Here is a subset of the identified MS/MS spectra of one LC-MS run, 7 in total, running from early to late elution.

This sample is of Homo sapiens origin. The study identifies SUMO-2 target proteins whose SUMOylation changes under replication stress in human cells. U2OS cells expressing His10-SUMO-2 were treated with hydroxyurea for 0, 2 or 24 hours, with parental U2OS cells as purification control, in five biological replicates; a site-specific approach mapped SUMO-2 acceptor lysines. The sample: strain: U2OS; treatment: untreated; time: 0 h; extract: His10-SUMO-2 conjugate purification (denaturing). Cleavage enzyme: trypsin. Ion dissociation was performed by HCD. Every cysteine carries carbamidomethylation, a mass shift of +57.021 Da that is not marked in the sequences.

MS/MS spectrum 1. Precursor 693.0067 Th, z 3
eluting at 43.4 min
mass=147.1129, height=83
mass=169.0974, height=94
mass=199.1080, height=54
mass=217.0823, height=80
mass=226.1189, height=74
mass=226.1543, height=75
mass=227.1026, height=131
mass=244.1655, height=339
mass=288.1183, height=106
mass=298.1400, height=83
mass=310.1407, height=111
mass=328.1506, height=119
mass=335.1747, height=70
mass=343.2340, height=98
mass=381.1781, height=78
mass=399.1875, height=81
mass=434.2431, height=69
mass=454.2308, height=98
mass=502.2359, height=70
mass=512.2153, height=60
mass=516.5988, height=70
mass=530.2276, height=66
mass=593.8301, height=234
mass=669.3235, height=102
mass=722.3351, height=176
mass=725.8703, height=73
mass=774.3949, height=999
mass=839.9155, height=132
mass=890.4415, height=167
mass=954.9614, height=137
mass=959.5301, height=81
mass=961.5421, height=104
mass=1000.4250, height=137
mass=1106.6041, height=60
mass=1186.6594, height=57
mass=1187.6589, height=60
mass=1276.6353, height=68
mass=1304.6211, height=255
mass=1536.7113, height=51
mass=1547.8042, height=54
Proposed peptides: {"APETMPSEQFGGSRGSTLPK": "high, 90%"}
Chemical formula: C88H141N25O31S
Protein match: Axin-2 (AXIN2, Q9Y2T1)
Neutral mass: 2075.998 Da
Peak assignments: 147.1129 -> y1; 169.0974 -> b2; 199.1080 -> PE-CO internal; 217.0823 -> SE internal; 226.1543 -> y2-H2O; 227.1026 -> PE internal; 244.1655 -> y2; 298.1400 -> b3; 310.1407 -> PET-H2O internal; 328.1506 -> PET internal; 381.1781 -> b4-H2O; 399.1875 -> b4; 502.2359 -> a5; 512.2153 -> b5-H2O; 530.2276 -> b5; 669.3235 -> y19^3+; 725.8703 -> y14^2+; 774.3949 -> y15^2+; 839.9155 -> y16^2+; 890.4415 -> y17^2+; 954.9614 -> y18^2+; 959.5301 -> y10; 1106.6041 -> y11

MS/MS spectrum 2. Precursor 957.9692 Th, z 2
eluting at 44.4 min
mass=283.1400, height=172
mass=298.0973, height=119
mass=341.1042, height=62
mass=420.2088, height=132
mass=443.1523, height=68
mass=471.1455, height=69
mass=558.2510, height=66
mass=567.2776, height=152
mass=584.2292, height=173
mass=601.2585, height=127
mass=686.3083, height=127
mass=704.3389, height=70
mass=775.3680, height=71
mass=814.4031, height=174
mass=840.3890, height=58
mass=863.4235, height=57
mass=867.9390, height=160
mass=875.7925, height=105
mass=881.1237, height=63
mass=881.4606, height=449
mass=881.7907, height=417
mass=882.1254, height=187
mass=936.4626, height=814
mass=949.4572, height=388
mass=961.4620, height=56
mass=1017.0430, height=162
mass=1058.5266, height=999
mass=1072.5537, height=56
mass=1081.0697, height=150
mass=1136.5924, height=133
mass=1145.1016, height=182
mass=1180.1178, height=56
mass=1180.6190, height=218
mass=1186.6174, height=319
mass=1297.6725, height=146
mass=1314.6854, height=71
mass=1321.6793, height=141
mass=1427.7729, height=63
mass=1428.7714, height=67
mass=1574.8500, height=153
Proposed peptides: {"[Carbamyl]-HCFLQKPSVAHFGSEK": "very high, 99%"}
Chemical formula: C85H127N25O24S
Protein match: E3 SUMO-protein ligase ZNF451 (ZNF451, Q9Y4E5)
Neutral mass: 1913.924 Da
Peak assignments: 341.1042 -> b2; 420.2088 -> y4; 567.2776 -> y5; 601.2585 -> b4; 704.3389 -> y6; 775.3680 -> y7; 840.3890 -> b6-NH3; 867.9390 -> y15^2+; 936.4626 -> b7-H2O; 949.4572 -> precursor-NH3^2+; 961.4620 -> y9; 1058.5266 -> y10; 1186.6174 -> y11; 1297.6725 -> y12-NH3; 1314.6854 -> y12; 1427.7729 -> y13; 1428.7714 -> y13 M+1; 1574.8500 -> y14

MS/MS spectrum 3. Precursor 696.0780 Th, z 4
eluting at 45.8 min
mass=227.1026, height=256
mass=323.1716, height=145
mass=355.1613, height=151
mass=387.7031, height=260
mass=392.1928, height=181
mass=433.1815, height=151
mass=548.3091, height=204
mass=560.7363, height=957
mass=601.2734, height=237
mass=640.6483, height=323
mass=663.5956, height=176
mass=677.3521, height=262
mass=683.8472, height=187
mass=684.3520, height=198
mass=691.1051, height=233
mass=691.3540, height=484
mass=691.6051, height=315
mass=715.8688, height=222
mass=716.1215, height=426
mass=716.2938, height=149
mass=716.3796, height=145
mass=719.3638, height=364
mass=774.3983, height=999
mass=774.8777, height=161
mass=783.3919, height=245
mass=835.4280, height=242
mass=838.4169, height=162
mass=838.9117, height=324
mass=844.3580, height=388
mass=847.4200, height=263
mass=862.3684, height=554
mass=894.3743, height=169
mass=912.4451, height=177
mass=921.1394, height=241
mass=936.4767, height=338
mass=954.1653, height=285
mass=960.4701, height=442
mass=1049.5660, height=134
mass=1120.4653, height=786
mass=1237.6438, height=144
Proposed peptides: {"EPHSPADQPEQQAESTLTSAETRGSK": "high, 90%"}
Chemical formula: C113H181N35O47
Protein match: Zinc finger protein 106 (ZNF106, Q9H2Y7)
Neutral mass: 2780.283 Da
Peak assignments: 227.1026 -> b2; 355.1613 -> QPE internal; 433.1815 -> b4-H2O; 548.3091 -> y5; 601.2734 -> b6-H2O; 640.6483 -> y18^3+; 677.3521 -> y6; 683.8472 -> y13^2+; 684.3520 -> y13^2+ M+1; 716.2938 -> b7-H2O; 719.3638 -> y14^2+; 774.8777 -> y15-NH3^2+; 783.3919 -> y15^2+; 835.4280 -> y8; 838.4169 -> y16-H2O^2+; 838.9117 -> y16-NH3^2+; 844.3580 -> b8-H2O; 847.4200 -> y16^2+; 862.3684 -> b8; 936.4767 -> y9; 960.4701 -> y18^2+; 1049.5660 -> y10; 1237.6438 -> y12

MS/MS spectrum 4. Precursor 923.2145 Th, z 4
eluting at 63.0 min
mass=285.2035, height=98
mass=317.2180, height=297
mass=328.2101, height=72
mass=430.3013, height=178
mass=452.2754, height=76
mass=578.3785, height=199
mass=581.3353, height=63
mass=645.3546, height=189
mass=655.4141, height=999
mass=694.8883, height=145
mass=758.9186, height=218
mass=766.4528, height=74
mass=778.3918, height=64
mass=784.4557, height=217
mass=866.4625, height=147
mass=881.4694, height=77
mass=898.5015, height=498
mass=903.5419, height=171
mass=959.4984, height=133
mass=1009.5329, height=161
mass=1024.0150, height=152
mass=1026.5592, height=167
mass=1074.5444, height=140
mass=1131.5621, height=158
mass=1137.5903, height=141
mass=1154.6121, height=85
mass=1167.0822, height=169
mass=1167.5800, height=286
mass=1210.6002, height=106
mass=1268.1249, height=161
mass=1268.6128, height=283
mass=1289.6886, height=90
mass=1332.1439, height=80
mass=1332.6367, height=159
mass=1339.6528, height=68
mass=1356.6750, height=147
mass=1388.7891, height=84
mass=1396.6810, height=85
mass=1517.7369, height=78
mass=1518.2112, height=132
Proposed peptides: {"RKPPVPLDWAEVQSQGEETNASDQQNEPQLGLK with an M+1 precursor": "high, 90%"}
Chemical formula: C158H250N46O56
Protein match: SUMO-activating enzyme subunit 2 (UBA2, Q9UBT2)
Neutral mass: 3688.829 Da (M+1 peak)
Peak assignments: 285.2035 -> b2; 317.2180 -> y3; 328.2101 -> y6^2+; 430.3013 -> y4; 452.2754 -> b8^2+; 578.3785 -> b5; 645.3546 -> b11^2+; 655.4141 -> y6; 694.8883 -> b12^2+; 758.9186 -> b13^2+; 766.4528 -> y7-H2O; 778.3918 -> b21^3+; 784.4557 -> y7; 866.4625 -> b15^2+; 881.4694 -> y8-NH3; 898.5015 -> y8; 903.5419 -> b8; 959.4984 -> b17^2+; 1009.5329 -> y9-NH3; 1024.0150 -> b18^2+; 1026.5592 -> y9; 1074.5444 -> b19^2+; 1131.5621 -> b20^2+; 1137.5903 -> y10-NH3; 1154.6121 -> y10; 1167.0822 -> b21^2+; 1167.5800 -> b21^2+ M+1; 1210.6002 -> b22^2+; 1268.1249 -> b23^2+; 1289.6886 -> b11; 1332.1439 -> b24^2+; 1332.6367 -> b24^2+ M+1; 1339.6528 -> y12-NH3; 1356.6750 -> y12; 1388.7891 -> b12

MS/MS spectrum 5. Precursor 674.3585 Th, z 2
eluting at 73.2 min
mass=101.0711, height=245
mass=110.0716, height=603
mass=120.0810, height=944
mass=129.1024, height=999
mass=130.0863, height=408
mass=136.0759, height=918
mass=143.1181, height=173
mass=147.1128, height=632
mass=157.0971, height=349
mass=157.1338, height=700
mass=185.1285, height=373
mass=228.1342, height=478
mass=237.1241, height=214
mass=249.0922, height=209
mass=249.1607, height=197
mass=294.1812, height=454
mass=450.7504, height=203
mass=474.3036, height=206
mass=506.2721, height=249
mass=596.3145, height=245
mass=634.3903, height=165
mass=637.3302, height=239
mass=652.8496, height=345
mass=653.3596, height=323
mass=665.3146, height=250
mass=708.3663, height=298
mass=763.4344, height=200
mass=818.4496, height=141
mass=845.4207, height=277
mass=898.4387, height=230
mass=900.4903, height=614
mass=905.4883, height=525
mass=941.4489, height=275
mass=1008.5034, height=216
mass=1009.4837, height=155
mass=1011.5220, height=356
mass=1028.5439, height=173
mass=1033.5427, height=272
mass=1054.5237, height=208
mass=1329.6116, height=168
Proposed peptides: {"[Carbamyl]-LYQHEINLFK": "very high, 99%"}
Chemical formula: C63H94N16O17
Protein match: CCAAT/enhancer-binding protein zeta (CEBPZ, Q03701)
Neutral mass: 1346.702 Da
Peak assignments: 101.0711 -> immonium Q; 110.0716 -> immonium H; 120.0810 -> immonium F; 129.1024 -> a1; 130.0863 -> y1-NH3; 136.0759 -> immonium Y; 147.1128 -> y1; 157.0971 -> b1; 228.1342 -> IN internal; 294.1812 -> y2; 450.7504 -> y7^2+; 506.2721 -> y8-NH3^2+; 596.3145 -> y9^2+; 634.3903 -> y5; 763.4344 -> y6; 900.4903 -> y7; 941.4489 -> b7; 1011.5220 -> y8-NH3; 1028.5439 -> y8; 1054.5237 -> b8

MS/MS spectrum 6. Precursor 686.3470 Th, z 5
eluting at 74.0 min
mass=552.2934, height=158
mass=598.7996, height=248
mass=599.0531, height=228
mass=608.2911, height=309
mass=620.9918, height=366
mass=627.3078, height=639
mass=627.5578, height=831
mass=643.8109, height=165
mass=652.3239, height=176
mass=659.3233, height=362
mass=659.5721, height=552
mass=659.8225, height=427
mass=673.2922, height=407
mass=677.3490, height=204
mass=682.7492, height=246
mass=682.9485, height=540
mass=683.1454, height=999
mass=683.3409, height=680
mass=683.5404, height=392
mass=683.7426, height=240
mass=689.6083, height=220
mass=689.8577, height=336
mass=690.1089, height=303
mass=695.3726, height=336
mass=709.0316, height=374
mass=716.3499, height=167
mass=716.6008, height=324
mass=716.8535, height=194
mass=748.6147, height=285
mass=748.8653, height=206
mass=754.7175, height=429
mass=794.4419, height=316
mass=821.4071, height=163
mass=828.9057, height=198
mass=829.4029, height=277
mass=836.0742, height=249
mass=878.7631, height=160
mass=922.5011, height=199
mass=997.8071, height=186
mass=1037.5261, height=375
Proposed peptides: {"[Gln->pyro-Glu]-QREFESRLADALQELRAQHEDQVEQYKK": "high, 90%"}
Chemical formula: C147H231N45O50
Protein match: Prelamin-A/C (LMNA, P02545)
Neutral mass: 3426.699 Da
Peak assignments: 608.2911 -> b10^2+; 643.8109 -> b11^2+; 652.3239 -> y10^2+; 673.2922 -> b5; 682.7492 -> precursor-H2O^5+; 682.9485 -> precursor-H2O^5+ M+1; 683.1454 -> precursor-H2O^5+ M+2; 683.3409 -> precursor-H2O^5+ M+3; 695.3726 -> y5; 709.0316 -> b18^3+; 716.3499 -> y11^2+; 716.8535 -> y11^2+ M+1; 754.7175 -> b19^3+; 794.4419 -> y6; 821.4071 -> y13-NH3^2+; 828.9057 -> b14^2+; 829.4029 -> b14^2+ M+1; 836.0742 -> b21^3+; 878.7631 -> b22^3+; 922.5011 -> y7; 1037.5261 -> y8

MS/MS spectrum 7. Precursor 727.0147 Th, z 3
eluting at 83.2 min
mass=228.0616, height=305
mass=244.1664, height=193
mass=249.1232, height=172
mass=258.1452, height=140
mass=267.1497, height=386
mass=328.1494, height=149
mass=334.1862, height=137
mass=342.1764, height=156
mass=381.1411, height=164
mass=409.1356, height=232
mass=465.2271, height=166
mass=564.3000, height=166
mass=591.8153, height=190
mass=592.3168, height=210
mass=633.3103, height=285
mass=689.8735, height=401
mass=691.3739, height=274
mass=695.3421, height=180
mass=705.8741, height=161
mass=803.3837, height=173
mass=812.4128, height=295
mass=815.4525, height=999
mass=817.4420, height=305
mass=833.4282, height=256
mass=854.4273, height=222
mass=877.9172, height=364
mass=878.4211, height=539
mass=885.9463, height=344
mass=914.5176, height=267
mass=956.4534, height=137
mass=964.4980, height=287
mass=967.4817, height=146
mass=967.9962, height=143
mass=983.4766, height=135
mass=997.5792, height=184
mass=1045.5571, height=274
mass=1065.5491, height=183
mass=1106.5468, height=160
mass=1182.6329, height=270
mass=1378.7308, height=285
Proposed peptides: {"[Carbamyl]-SDYFNMPVHMVPTELVEK": "high, 90%"}
Chemical formula: C97H147N23O30S2
Neutral mass: 2178.022 Da
Peak assignments: 228.0616 -> b2-H2O; 258.1452 -> y2-H2O; 328.1494 -> PTE internal; 334.1862 -> PVH internal; 381.1411 -> a3; 409.1356 -> b3; 465.2271 -> MPVH internal; 564.3000 -> PVHMV internal; 591.8153 -> y10^2+; 592.3168 -> y10^2+ M+1; 689.8735 -> y12^2+; 812.4128 -> y14^2+; 815.4525 -> y7; 885.9463 -> y15^2+; 914.5176 -> y8; 967.4817 -> y16^2+; 1045.5571 -> y9; 1182.6329 -> y10; 1378.7308 -> y12